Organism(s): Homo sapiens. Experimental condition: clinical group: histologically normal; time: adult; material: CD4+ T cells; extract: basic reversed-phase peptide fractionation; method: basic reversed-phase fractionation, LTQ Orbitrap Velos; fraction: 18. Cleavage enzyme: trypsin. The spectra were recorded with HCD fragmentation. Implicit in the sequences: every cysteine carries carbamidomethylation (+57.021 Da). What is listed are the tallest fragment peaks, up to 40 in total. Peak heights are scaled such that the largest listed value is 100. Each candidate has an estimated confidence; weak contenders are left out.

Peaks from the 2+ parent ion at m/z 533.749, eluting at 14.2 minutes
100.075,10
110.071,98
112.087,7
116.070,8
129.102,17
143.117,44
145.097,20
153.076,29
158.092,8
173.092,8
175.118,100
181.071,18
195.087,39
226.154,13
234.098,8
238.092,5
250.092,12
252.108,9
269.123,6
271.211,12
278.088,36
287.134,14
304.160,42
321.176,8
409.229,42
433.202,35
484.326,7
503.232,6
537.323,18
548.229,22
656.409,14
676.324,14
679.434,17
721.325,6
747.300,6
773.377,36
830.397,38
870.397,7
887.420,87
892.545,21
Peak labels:
175.118,y1
110.071,immonium H
887.420,y8
304.160,y2
830.397,y7
773.377,y6
433.202,y3
548.229,y4
676.324,y5
287.134,y2-NH3
226.154,internal PK
158.092,y1-NH3
112.087,immonium R-NH3
870.397,y8-NH3
Shortlist:
1. [+42.0106]-HGGPKDEER, probability 99%
Monoisotopic mass: 1065.4839 Da | Explained intensity: 55% | Bond coverage: 8 of 8 | Protein match: Superoxide dismutase [Cu-Zn] (SOD1, P00441) | Location: 72-80 | Taxon: Homo sapiens | Observed mass: 1065.483 Da | Order taken from the database: none